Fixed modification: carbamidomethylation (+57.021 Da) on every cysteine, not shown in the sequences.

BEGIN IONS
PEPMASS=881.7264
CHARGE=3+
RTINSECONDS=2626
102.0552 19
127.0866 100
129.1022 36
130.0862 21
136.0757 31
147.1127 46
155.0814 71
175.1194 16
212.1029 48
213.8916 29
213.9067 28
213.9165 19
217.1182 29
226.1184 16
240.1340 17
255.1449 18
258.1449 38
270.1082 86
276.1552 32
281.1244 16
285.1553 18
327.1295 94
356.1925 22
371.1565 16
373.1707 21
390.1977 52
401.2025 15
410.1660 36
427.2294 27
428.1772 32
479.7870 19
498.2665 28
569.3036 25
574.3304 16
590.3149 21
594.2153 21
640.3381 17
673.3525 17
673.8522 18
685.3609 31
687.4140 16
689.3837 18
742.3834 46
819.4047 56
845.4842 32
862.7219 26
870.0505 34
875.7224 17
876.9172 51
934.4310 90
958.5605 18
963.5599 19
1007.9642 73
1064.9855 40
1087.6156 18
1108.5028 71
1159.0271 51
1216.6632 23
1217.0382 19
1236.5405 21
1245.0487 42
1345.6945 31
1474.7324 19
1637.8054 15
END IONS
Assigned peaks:
| m/z | ion |
|---|---|
| 147.1127 | y1 +K |
| 276.1552 | y2 +E |
| 390.1977 | y3 +N |
| 590.3149 | y5 +SI |
| 689.3837 | y6 +V |
| 845.4842 | y7 +R |
| 958.5605 | y8 +I |
| 479.7870 | y8(2+) |
| 1087.6156 | y9 +E |
| 1216.6632 | y10 +E |
| 1345.6945 | y11 +E |
| 673.3525 | y11(2+) |
| 1474.7324 | y12 +E |
| 1637.8054 | y13 +Y |
| 819.4047 | y13(2+) |
| 876.9172 | y14(2+) +D |
| 934.4310 | y15(2+) +D |
| 1007.9642 | y16(2+) +F |
| 1064.9855 | y17(2+) +N |
| 1108.5028 | y18(2+) +S |
| 1159.0271 | y19(2+) +T |
| 1245.0487 | y21(2+) +GD |
| 862.7219 | y22(3+) +P |
| 155.0814 | b2 +GP |
| 212.1029 | b3 +G |
| 327.1295 | b4 +D |
| 428.1772 | b5 +T |
| 129.1022 | y1-H2O |
| 130.0862 | y1-NH3 |
| 258.1449 | y2-H2O |
| 373.1707 | y3-NH3 |
| 1236.5405 | y21-NH3(2+) |
| 410.1660 | b5-H2O |
| 127.0866 | a2 |
| 875.7224 | prec-H2O(3+) |
| 270.1082 | PGD internal |
| 371.1565 | PGDT internal |
| 102.0552 | immonium E |
| 136.0757 | immonium Y |
| 673.8522 | y11(2+) isotope |
Possible peptides:
#1 GPGDTSNFDDYEEEEIRVSINEK | 0.99
Mods: none
Elemental formula: C111H167N29O46
Matched intensity: 74%
Bonds covered: 21 of 22
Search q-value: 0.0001
Taxon: Homo sapiens
Observed mass: 2642.157 Da

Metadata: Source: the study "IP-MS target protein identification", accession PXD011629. Experimental condition: material: SDS-PAGE gel band of immunoprecipitate; treatment: immunoprecipitation with monoclonal antibody; extract: antibody pull-down, in-gel digest. Protease used: trypsin. The experiment used HCD for fragmentation.